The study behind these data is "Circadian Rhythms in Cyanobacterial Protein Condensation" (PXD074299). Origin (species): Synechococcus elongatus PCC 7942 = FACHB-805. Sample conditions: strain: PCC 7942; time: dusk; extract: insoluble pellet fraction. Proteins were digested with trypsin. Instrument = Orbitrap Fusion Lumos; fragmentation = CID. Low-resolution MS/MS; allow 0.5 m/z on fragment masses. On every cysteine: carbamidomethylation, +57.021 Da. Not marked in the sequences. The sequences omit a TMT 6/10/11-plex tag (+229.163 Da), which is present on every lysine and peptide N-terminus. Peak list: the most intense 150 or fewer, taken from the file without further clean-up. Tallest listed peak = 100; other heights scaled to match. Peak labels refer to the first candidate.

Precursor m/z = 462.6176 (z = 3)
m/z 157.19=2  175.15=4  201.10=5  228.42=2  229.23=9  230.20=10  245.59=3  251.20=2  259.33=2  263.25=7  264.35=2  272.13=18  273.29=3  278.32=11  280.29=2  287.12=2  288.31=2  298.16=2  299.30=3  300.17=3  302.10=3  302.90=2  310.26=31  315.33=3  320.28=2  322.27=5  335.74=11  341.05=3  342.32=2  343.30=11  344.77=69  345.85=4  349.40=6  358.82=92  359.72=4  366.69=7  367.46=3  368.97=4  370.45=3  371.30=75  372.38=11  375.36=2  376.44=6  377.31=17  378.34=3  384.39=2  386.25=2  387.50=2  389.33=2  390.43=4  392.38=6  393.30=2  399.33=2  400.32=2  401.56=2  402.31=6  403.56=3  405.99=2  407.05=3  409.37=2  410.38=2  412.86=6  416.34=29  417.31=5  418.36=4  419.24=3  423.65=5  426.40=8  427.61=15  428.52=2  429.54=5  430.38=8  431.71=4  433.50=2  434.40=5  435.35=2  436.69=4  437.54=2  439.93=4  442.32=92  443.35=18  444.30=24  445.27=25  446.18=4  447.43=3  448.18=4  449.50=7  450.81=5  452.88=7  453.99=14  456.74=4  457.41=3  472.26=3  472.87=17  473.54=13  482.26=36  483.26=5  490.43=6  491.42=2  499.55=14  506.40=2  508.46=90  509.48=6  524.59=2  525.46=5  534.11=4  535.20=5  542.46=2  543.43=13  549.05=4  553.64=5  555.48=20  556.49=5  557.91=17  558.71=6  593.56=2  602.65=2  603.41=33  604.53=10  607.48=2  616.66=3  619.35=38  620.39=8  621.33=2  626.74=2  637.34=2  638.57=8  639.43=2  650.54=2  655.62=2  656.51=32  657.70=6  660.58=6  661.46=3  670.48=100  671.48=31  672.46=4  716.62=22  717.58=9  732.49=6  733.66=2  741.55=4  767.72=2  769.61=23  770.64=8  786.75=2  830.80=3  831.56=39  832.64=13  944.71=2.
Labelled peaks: y1 (175.15) | y2 (272.13) | y3 (371.30) | y4 (442.32) | y5 (555.48) | y5^2 (278.32) | y6 (670.48) | y6^2 (335.74) | b1 (343.30) | b2 (490.43) | b3 (603.41) | b4 (716.62) | b4^2 (358.82) | b5 (831.56) | b5^2 (416.34) | b6^2 (472.87) | b7^2 (508.46) | b8^2 (557.91) | b7-H2O^2 (499.55) | a1 (315.33) | y3 M+1 (372.38) | y4 M+1 (443.35) | b2 M+1 (491.42) | y5 M+1 (556.49) | b3 M+1 (604.53) | y6 M+1 (671.48) | b4 M+1 (717.58) | b5 M+1 (832.64)
Top hit: LM[+15.9949]LIDIAVPR
Posterior probability: 99%
PTMs: oxidation on M2 | Chemical formula: C60[13C]4H113N14[15N]O16S | Calculated monoisotopic mass: 1384.8315 Da | Bond coverage: 9 of 9 | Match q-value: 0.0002 | From protein: Glutamyl-tRNA reductase (hemA, Q31QY3) | Order not shown by the fragments: none